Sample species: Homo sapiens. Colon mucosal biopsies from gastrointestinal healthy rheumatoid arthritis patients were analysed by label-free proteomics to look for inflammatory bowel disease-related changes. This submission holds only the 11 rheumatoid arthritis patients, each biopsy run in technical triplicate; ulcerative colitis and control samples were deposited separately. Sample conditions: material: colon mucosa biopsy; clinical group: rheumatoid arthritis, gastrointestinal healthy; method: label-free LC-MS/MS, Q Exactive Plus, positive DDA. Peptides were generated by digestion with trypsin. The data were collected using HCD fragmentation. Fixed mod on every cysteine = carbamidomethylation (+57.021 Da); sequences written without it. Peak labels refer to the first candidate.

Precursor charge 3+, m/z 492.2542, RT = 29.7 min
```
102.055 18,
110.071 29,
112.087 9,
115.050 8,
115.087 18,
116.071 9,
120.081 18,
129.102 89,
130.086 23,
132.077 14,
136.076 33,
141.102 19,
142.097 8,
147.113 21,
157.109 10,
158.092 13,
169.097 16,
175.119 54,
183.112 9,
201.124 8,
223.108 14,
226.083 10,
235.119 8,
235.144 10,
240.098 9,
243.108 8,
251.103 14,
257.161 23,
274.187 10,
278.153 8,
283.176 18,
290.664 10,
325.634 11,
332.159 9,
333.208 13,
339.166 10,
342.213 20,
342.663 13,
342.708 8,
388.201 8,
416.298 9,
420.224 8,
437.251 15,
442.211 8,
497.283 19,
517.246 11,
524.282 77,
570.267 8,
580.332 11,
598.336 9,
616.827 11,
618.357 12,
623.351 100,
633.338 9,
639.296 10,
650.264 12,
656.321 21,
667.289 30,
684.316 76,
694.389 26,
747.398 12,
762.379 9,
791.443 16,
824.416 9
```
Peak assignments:
175.119 y1+
274.187 y2+
437.251 y3+
524.282 y4+
623.351 y5+
694.389 y6+
791.443 y7+
616.827 y11++
243.108 b2+
570.267 b5+
684.316 b6+
342.663 b6++
157.109 y1-H2O+
158.092 y1-NH3+
257.161 y2-NH3+
420.224 y3-NH3+
226.083 b2-NH3+
667.289 b6-NH3+
656.321 a6+
141.102 PA-CO internal
169.097 PA internal
223.108 SY-CO internal
251.103 SY internal
112.087 immonium R-NH3
136.076 immonium Y
Best hit: NQNRGNPAVSYVR - 0.99
Modifications: none; Mass error: -2.0 ppm; Explained intensity: 53%; Cleavages seen: 9 of 12; Organism: Homo sapiens; Order not fixed by the main ion series: N1-Q2, N3-G5